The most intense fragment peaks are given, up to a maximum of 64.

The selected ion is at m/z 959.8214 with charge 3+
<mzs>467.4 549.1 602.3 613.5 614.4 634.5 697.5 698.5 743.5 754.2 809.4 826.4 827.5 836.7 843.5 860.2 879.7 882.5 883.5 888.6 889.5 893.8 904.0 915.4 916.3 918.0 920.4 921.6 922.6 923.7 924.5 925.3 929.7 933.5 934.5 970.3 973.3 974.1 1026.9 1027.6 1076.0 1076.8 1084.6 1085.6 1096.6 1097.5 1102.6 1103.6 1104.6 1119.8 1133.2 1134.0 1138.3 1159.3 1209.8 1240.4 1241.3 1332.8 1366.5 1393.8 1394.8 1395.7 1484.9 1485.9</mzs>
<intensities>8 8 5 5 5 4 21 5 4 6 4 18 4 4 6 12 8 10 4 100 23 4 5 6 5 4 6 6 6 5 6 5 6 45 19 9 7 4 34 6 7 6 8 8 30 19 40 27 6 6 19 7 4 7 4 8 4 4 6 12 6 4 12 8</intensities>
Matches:
1. SDPVTLNVLYGPDLPSIYPSFTYYR | very strong, 99%
Theoretical neutral mass: 2876.4273 Da
Mass error: +5.2 ppm
Intensity explained: 71%
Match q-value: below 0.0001
Neutral mass: 2876.442 Da
Residues whose order the peaks leave open: S1-V4, T5-L6, P12-L14, P15-S16, P19-F21, T22-R25
Peaks accounted for: 467.4 (y7(2+)), 602.3 (y4), 697.5 (y11(2+)), 826.4 (b8), 827.5 (b8+i), 860.2 (y14(2+)), 882.5 (b17-18(2+)), 888.6 (y15(2+)), 915.4 (y7-18), 921.6 (b9-18), 933.5 (y7), 934.5 (y7+i), 970.3 (y16(2+)), 1026.9 (y17(2+)), 1076.0 (y18(2+)), 1084.6 (b10-18), 1085.6 (b10-17), 1096.6 (y8), 1097.5 (y8+i), 1102.6 (b10), 1103.6 (b10+i), 1133.2 (y19(2+)), 1209.8 (y9), 1240.4 (y21(2+)), 1393.8 (y11), 1394.8 (y11+i), 1484.9 (b14), 1485.9 (b14+i)

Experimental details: The sample analysed here came from Homo sapiens. Serum-free conditioned medium (16 h) lyophilized, TCA-precipitated, SDS-PAGE (8 gel lanes), in-gel trypsin digestion; nanoLC C18, LTQ Orbitrap Velos, CID and HCD, triplicate injections, spectral counting. Sample details: strain: endometrial stromal cells from menstrual blood; material: conditioned medium (secretome); treatment: sublethal H2O2 oxidative stress (senescent); time: 7 days after oxidative stress; medium: serum-free DMEM/F12, 16 h conditioning. Proteins were cut into peptides with trypsin. For these measurements the instrument was LTQ Orbitrap Velos. Fragment tolerance: 0.5 m/z.